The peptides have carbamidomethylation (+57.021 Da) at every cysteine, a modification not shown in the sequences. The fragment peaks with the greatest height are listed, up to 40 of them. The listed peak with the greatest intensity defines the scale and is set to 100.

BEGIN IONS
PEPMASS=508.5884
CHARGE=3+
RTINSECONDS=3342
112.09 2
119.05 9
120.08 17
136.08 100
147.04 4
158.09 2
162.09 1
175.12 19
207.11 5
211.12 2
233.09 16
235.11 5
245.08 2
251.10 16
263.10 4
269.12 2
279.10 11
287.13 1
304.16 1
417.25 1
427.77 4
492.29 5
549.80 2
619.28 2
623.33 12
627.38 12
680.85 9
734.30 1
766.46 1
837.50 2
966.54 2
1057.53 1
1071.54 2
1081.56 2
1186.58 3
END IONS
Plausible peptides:
- YDFDEARPILER: 0.99
Formula: C68H102N18O22
Theoretical neutral mass: 1522.7416 Da
Precursor mass error: +1.2 ppm
Backbone bonds with an ion: 9 of 11
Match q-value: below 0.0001
Source protein: Chorismate synthase (aroC, A0ACD4BB37)
Protein positions: 123-134
Neutral mass: 1522.743 Da
Fragment matches: 175.12 is y1, 304.16 is y2, 417.25 is y3, 627.38 is y5, 427.77 is y7++, 492.29 is y8++, 549.80 is y9++, 623.33 is y10++, 680.85 is y11++, 279.10 is b2, 158.09 is y1-NH3, 287.13 is y2-NH3, 766.46 is y6-NH3, 837.50 is y7-NH3, 966.54 is y8-NH3, 1081.56 is y9-NH3, 251.10 is a2, 235.11 is int. DF-CO, 245.08 is int. DE, 263.10 is int. DF, 112.09 is R-NH3 immonium, 120.08 is F immonium, 136.08 is Y immonium

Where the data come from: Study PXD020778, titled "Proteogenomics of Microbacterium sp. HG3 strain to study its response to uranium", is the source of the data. This one is from Microbacterium sp. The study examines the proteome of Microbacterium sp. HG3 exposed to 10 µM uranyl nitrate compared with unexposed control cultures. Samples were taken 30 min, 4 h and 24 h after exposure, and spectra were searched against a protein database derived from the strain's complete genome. Peptides were generated by digestion with trypsin. Note that the instrument was Q Exactive HF.